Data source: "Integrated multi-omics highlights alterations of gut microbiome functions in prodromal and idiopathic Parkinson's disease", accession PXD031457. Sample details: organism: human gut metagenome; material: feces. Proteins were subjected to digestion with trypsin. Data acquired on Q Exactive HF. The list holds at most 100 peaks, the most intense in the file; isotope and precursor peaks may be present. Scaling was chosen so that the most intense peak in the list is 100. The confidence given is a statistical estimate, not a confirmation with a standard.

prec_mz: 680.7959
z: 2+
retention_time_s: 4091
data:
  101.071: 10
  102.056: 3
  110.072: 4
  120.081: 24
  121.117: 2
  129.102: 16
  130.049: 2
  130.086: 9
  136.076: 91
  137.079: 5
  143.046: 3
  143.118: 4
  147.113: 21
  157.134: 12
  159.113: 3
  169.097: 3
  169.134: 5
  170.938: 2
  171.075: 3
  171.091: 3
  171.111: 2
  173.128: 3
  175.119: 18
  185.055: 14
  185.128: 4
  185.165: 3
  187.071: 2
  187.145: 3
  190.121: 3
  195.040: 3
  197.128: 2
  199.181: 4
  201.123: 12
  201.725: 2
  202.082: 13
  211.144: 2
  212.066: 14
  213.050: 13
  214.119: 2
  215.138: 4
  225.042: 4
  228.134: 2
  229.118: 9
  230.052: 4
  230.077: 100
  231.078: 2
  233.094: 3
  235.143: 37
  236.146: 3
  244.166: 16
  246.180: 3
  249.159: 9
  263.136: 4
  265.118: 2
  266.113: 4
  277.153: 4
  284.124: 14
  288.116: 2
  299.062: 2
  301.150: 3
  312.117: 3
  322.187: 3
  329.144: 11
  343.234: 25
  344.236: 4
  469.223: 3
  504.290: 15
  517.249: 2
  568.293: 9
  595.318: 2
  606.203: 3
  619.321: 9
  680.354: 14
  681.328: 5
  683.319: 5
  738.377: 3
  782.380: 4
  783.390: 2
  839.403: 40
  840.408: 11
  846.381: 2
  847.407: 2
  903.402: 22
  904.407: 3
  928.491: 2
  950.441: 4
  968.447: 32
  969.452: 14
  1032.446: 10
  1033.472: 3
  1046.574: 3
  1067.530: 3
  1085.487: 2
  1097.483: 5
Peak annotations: 175.119 y1 +R, 322.187 y2 +F, 469.223 y3 +M[Oxidation], 568.293 y4 +V, 683.319 y5 +D, 846.381 y6 +Y, 903.402 y7 +G, 1032.446 y8 +E, 230.077 b2 +DN, 329.144 b3 +V, 504.290 y4-CH4SO, 619.321 y5-CH4SO, 782.380 y6-CH4SO, 839.403 y7-CH4SO, 968.447 y8-CH4SO, 1067.530 y9-CH4SO, 212.066 b2-H2O, 213.050 b2-NH3, 312.117 b3-NH3, 202.082 a2, 301.150 a3, 187.071 internal EG, 201.123 internal VE-CO, 214.119 internal NV, 229.118 internal VE, 102.056 E immonium, 120.081 F immonium, 136.076 Y immonium, 137.079 Y immonium M+1, 231.078 b2 M+1, 783.390 y6-CH4SO M+1, 840.408 y7-CH4SO M+1, 904.407 y7 M+1, 969.452 y8-CH4SO M+1
Leading candidate: DNVEGYDVM[Oxidation]FR (99%)
Mods: oxidation on M9 | Formula: C58H85N15O21S | Monoisotopic mass: 1359.5765 Da | Mass error: +0.5 ppm | Bonds covered: 9 of 10 | Precursor neutral mass: 1359.577 Da | Stretches of unproven order: D1-N2